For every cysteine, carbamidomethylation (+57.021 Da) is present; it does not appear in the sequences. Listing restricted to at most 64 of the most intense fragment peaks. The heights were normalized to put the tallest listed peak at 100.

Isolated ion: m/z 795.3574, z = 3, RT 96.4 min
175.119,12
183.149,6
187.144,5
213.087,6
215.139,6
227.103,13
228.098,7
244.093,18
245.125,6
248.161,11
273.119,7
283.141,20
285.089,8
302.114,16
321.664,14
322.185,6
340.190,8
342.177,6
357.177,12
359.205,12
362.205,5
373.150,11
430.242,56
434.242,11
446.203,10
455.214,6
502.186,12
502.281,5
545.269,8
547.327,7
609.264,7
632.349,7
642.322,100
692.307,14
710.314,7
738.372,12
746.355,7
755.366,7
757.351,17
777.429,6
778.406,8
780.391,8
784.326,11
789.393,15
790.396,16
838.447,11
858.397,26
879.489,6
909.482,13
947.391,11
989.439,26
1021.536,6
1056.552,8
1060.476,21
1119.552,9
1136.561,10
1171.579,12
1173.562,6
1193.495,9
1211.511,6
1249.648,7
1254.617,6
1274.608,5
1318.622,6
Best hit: WDAEPGQYYTLAMTDPDAPSR
How sure: 0.99
PTMs: none; Molecular formula: C105H150N26O36S; Theoretical neutral mass: 2383.0427 Da; Mass error: +3.2 ppm; Intensity explained: 58%; Cleavages seen: 15 of 20; Protein match: Phosphatidylethanolamine-binding protein (100101169, A0A8R2GD81); Species: Bombyx mori
Annotation: 175.119 y1, 359.205 y3, 430.242 y4, 545.269 y5, 642.322 y6, 321.664 y6^2, 757.351 y7, 858.397 y8, 989.439 y9, 1060.476 y10, 1173.562 y11, 1274.608 y12, 302.114 b2, 373.150 b3, 784.326 b7, 947.391 b8, 1211.511 b10, 245.125 y2-NH3, 342.177 y3-NH3, 1193.495 b10-H2O, 187.144 TL-CO internal, 213.087 DP internal, 215.139 TL internal, 227.103 EP internal, 283.141 PGQ internal, 446.203 PGQY internal, 609.264 PGQYY internal, 710.314 PGQYYT internal

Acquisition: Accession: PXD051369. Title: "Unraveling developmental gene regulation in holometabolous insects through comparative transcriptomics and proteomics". organism=Bombyx mori. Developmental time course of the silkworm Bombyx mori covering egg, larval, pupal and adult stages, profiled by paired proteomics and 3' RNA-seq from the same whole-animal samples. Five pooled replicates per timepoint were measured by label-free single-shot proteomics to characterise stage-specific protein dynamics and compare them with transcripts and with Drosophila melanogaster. Recorded for this sample: material: whole animal; time: egg, freshly laid (white); stage: egg. Proteins were subjected to digestion with trypsin. MS2 spectra: HCD, acquired on Orbitrap Exploris 480.